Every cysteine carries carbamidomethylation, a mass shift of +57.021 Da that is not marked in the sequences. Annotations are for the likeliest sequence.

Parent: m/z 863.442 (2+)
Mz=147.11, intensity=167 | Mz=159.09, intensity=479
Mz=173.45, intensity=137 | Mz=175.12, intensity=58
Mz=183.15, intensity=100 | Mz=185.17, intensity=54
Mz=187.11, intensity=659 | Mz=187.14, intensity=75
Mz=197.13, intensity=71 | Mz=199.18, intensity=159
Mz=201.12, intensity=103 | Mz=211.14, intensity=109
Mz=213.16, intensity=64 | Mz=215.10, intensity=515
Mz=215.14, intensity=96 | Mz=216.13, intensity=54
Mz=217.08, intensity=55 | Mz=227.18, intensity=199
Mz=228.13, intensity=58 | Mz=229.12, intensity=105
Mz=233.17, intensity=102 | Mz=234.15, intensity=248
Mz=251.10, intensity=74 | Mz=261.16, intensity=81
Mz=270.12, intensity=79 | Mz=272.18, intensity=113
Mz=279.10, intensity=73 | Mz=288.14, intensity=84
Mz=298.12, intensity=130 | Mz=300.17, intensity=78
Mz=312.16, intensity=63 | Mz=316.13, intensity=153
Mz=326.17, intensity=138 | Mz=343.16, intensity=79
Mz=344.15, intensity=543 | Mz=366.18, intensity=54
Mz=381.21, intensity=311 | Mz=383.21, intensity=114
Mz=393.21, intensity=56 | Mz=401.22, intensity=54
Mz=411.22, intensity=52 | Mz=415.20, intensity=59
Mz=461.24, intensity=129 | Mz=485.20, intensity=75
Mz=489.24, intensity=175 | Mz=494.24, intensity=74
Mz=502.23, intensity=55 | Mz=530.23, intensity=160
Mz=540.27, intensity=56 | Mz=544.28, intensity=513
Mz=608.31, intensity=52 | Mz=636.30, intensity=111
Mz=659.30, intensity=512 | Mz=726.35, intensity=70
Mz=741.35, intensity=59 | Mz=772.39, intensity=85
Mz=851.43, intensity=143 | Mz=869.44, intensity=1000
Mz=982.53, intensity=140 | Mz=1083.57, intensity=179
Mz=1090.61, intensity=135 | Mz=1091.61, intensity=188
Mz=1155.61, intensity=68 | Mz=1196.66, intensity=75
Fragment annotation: [(869.44, "y7"), (187.11, "a2"), (344.15, "b3"), (215.10, "b2"), (544.28, "y4"), (659.30, "y5"), (159.09, "imm W"), (381.21, "y3"), (234.15, "y2"), (1083.57, "y9"), (489.24, "int(PLN[Deamidated]Y)"), (147.11, "y1"), (530.23, "b4"), (316.13, "int(EW)"), (851.43, "y7-H2O"), (982.53, "y8"), (326.17, "int(PLN[Deamidated])"), (298.12, "int(EW-H2O)"), (383.21, "int(WLT-H2O)"), (272.18, "int(WL-CO)"), (636.30, "int(PLN[Deamidated]YF)"), (211.14, "int(LP)"), (229.12, "int(VE)"), (201.12, "int(VE-CO)"), (183.15, "int(LP-CO)"), (215.14, "int(LT)"), (772.39, "y6"), (288.14, "int(EW-CO)"), (300.17, "int(WL)"), (187.14, "int(LT-CO)"), (1196.66, "y10"), (251.10, "int(N[Deamidated]Y-CO)"), (279.10, "int(N[Deamidated]Y)"), (197.13, "int(LT-H2O)"), (726.35, "b6-H2O"), (415.20, "int(VEW)"), (502.23, "a4"), (216.13, "y2-H2O"), (401.22, "int(WLT)")]
Best candidate: DVEWLTLPLN[Deamidated]YFSK (confidence 99%)
Formula: C83H120N16O24
Taxon: Fusobacterium nucleatum
Neutral mass: 1724.869 Da

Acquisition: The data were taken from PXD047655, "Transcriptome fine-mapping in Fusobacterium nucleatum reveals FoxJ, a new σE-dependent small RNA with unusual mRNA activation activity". The sample analysed here came from Fusobacterium nucleatum subsp. nucleatum ATCC 23726. Gel band excision with in-gel trypsin digestion, or reduction/alkylation, acetone precipitation, Lys-C/trypsin digestion of total protein; nanoLC-MS/MS on Orbitrap Fusion ETD with EASY-nLC 1000; MaxQuant label-free quantification. Sample conditions: strain: ATCC 23726; material: cells; genome: NZ_CP028109.1. enzyme=trypsin. Spectra were acquired by HCD fragmentation; the instrument was Orbitrap Fusion.